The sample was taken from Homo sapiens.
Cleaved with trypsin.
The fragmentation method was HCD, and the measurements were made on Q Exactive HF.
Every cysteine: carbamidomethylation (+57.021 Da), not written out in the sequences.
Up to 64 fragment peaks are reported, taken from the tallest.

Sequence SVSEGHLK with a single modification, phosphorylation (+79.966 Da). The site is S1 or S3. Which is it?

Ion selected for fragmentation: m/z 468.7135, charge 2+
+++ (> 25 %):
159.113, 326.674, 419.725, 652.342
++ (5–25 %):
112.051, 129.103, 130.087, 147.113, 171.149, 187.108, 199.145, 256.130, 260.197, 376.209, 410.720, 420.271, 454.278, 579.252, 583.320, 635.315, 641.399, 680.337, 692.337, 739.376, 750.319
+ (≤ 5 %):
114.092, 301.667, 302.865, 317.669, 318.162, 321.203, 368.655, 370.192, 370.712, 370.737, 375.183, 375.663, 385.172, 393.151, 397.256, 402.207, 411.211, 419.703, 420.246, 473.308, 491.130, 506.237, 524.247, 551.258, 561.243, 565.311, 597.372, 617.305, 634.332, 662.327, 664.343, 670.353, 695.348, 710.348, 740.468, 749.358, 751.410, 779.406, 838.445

Compatible with b2 at 187.108, y6++ at 375.663 and y6 at 750.319: S3. Not compatible: S1. Site = S3; peptide = SVS[+79.9663]EGHLK.

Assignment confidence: very high, 99%
Explained peaks: y1-H2O at 129.103; y1-NH3 at 130.087; y1 at 147.113; a2 at 159.113; b2 at 187.108; b3-H3PO4 at 256.130; y2 at 260.197; y6-H3PO4++ at 326.674; y6++ at 375.663; y7-H3PO4++ at 376.209; b4-H3PO4 at 385.172; y3 at 397.256; parent-H3PO4++ at 419.725; y4 at 454.278; int(S[+79.9663]EGH) at 491.130; y5-H2O at 565.311; b6-H3PO4 at 579.252; y5 at 583.320; y6-H3PO4 at 652.342; b7-H3PO4 at 692.337; y6 at 750.319; y7-H3PO4 at 751.410